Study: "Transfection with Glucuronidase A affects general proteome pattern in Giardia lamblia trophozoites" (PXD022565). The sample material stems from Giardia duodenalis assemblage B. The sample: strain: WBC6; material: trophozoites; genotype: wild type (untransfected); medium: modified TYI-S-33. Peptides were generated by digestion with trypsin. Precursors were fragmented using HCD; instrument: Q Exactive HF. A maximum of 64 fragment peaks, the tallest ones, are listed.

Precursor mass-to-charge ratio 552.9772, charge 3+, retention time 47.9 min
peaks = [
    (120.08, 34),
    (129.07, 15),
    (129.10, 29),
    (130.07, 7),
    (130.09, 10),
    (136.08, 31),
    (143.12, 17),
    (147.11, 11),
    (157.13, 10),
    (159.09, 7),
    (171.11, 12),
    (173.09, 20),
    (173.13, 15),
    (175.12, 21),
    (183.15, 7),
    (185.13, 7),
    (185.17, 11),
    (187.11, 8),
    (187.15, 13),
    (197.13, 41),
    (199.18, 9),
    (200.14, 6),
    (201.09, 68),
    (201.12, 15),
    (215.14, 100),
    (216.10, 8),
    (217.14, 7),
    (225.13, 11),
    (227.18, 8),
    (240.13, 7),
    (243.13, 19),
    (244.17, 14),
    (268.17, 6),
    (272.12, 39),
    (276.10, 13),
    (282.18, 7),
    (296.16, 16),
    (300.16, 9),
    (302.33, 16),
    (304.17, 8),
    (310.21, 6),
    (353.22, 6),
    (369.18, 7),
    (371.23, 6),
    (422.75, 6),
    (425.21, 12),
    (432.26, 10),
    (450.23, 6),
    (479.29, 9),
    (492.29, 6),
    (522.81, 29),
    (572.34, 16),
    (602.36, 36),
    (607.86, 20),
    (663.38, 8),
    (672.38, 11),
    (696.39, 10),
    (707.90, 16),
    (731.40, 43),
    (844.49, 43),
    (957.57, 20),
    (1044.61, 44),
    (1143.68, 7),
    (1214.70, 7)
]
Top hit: EIAEAVSLLEGLKER
Confidence in the match: 99%
Modifications: none
Molecular formula: C72H125N19O25
Error: +0.2 ppm
Intensity explained: 69%
Observed mass: 1655.910 Da
Stretches of unproven order: E1-I2, G11-L12
Annotation: 143.12 internal AV-CO; 157.13 internal IA-CO; 171.11 internal AV; 173.09 internal AE-CO; 173.13 internal SL-CO; 175.12 y1; 185.13 internal IA; 187.11 internal VS; 199.18 internal LL-CO; 201.09 internal AE; 201.12 internal SL; 215.14 a2; 225.13 b2-H2O; 227.18 internal LL; 243.13 b2; 272.12 internal AEA; 296.16 b3-H2O; 300.16 internal EAV; 304.17 y2; 353.22 internal LKE-H2O; 371.23 internal LKE; 422.75 y7 2+; 425.21 b4-H2O; 432.26 y3; 479.29 y8 2+; 522.81 y9 2+; 572.34 y10 2+; 602.36 y5; 607.86 y11 2+; 663.38 y12-H2O 2+; 672.38 y12 2+; 707.90 y13 2+; 731.40 y6; 844.49 y7; 957.57 y8; 1044.61 y9; 1143.68 y10; 1214.70 y11